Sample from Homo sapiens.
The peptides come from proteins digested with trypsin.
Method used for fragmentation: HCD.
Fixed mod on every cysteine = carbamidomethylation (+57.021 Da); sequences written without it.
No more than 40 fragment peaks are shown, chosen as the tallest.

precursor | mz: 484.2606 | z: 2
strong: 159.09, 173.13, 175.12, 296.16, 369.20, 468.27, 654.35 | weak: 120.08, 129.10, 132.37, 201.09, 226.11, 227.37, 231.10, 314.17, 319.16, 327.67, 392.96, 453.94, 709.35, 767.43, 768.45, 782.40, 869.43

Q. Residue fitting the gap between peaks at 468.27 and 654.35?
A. Measured gap 186.08 versus residue mass 186.08: a match to tryptophan (W).

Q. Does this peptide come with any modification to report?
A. Yes. To be listed: acetylation on the N-terminus.

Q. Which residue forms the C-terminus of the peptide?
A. Arginine, i.e. R.

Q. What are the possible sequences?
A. [Acetyl]-ASIWVGHR
Estimated confidence: 99%

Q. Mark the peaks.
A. y1 +R at 175.12; y3 +GH at 369.20; y4 +V at 468.27; y5 +W at 654.35; y5 2+ at 327.67; y6 +I at 767.43; b2 +[Acetyl]-AS at 201.09; b3 +I at 314.17; y5-NH3 2+ at 319.16; b3-H2O at 296.16; imm. W at 159.09

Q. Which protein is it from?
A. Annexin A3 (ANXA3, P12429), residues 2 to 9.

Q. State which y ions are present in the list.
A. y1, y3, y4, y5 and y6.